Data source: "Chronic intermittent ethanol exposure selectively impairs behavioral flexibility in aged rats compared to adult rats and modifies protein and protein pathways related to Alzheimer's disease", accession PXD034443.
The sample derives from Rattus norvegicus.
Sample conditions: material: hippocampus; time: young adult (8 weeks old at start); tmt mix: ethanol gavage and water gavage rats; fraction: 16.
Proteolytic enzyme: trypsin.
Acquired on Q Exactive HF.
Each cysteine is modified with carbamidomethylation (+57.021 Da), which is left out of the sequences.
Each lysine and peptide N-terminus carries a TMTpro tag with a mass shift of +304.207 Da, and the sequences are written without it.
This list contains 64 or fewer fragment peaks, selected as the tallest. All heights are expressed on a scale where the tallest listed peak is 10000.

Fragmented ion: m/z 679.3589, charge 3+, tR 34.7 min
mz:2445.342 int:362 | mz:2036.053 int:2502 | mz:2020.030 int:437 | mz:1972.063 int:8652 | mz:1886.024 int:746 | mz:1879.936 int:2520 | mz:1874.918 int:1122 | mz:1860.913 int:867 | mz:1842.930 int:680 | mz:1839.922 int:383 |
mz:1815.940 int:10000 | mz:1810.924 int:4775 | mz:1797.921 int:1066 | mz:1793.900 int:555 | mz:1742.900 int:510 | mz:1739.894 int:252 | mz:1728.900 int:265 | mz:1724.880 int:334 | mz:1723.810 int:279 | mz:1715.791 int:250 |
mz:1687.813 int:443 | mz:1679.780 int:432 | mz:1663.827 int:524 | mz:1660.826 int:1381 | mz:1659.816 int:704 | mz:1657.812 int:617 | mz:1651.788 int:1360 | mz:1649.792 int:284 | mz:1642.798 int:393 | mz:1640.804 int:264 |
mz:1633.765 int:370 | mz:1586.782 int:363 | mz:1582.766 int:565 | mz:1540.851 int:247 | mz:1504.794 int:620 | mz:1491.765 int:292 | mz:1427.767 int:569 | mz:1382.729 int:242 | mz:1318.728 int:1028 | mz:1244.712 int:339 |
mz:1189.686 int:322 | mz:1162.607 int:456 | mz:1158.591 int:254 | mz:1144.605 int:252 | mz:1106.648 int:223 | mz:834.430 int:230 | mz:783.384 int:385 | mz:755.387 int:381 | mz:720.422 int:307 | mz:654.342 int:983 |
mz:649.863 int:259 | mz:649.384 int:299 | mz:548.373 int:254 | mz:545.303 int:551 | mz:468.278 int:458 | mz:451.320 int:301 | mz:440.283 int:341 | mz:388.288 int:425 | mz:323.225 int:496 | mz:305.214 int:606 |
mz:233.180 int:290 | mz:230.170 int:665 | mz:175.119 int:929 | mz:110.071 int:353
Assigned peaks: 175.12 y1 +R | 545.30 y4 +IQE | 1106.65 y6 +KE | 1382.73 y8 +EM(ox) | 468.28 b1 +Y | 654.34 b3 +AD | 783.38 b4 +E | 1491.77 b7 +M(ox)KE | 1189.69 y7-CH4SO | 1318.73 y8-CH4SO | 1504.79 y10-CH4SO | 1427.77 b7-CH4SO | 1540.85 b8-CH4SO | 440.28 a1 | 755.39 a4 | 2036.05 parent | 305.21 tag ion
Candidate peptides: {"YADEM(ox)KEIQER": "90%"}
PTMs: oxidation on M5
Elemental formula: C75[13C]14H144N18[15N]4O29S
Matched intensity: 19%